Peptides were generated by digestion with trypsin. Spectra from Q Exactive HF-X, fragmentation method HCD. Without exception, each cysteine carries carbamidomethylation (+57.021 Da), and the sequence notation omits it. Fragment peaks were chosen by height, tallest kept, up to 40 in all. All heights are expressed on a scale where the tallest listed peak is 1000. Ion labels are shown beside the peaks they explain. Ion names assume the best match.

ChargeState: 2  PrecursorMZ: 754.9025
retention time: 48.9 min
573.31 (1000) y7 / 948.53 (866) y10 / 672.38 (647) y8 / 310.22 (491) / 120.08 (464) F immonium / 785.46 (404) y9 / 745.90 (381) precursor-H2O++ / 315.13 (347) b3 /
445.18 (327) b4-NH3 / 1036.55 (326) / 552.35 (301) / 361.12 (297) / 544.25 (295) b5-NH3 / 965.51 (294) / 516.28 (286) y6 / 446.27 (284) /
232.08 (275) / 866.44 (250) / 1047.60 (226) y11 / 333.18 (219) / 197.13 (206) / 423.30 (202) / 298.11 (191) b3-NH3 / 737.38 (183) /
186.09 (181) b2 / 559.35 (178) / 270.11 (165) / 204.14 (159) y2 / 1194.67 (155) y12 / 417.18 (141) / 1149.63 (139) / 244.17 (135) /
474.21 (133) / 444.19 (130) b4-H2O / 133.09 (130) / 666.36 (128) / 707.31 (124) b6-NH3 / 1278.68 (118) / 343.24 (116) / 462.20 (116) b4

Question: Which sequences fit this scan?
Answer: QGEFVYIVGPSGAGK
Confidence in the match: near certain
Likely interfering peptide: ACELAVEAGTDFVK/2 at m/z 755.38, with 232.08 b2, 361.12 b3, 474.21 b4, 666.36 y6, 866.44 y8, 965.51 y9, 1036.55 y10, 1149.63 y11, 1278.68 y12